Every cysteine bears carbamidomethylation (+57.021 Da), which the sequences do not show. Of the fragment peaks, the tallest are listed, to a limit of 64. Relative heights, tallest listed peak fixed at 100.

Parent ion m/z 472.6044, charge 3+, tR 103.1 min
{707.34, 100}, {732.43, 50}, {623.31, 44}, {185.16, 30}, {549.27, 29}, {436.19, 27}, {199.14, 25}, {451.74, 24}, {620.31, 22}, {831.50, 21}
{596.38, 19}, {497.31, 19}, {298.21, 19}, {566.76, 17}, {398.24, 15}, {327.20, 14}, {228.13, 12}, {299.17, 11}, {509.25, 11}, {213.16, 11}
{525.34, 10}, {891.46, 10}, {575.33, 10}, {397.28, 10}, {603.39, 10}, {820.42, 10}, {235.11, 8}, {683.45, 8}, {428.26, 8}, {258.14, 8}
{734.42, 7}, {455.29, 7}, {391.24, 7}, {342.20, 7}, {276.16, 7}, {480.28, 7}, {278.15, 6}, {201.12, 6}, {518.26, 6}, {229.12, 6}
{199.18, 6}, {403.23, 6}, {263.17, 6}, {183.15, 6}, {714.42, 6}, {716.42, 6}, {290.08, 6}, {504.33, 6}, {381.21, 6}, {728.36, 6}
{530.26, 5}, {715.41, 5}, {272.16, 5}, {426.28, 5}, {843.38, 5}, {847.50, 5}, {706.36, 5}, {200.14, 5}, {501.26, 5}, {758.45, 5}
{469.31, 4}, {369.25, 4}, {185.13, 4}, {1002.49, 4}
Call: VVVVQAISALCQ(+0.98)K, probability 99%
Modifications: deamidation on Q12
Chemical formula: C62H110N16O19S
Share of listed intensity explained: 44%
Residues whose order the peaks leave open: Q12-K13
Assigned peaks: y2 = 276.16 | y3 = 436.19 | y4 = 549.27 | y5 = 620.31 | y6 = 707.34 | y7 = 820.42 | y8 = 891.46 | b2 = 199.14 | b3 = 298.21 | b4 = 397.28 | b5 = 525.34 | b6 = 596.38 | y2-H2O = 258.14 | y9-NH3 = 1002.49 | y9-H2O++ = 501.26 | internal AIS = 272.16 | internal VQA = 299.17 | internal VVQ = 327.20 | internal VVQA = 398.24

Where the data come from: The origin of the sample is Homo sapiens. Conditions of this sample: run type: fraction series; material: cell lysate tryptic digest; method: 2D SCX-RP UHPLC-MS/MS, long gradients; fraction: SCX 20 mM salt step. For digestion, trypsin was used. MS/MS fragmentation: HCD.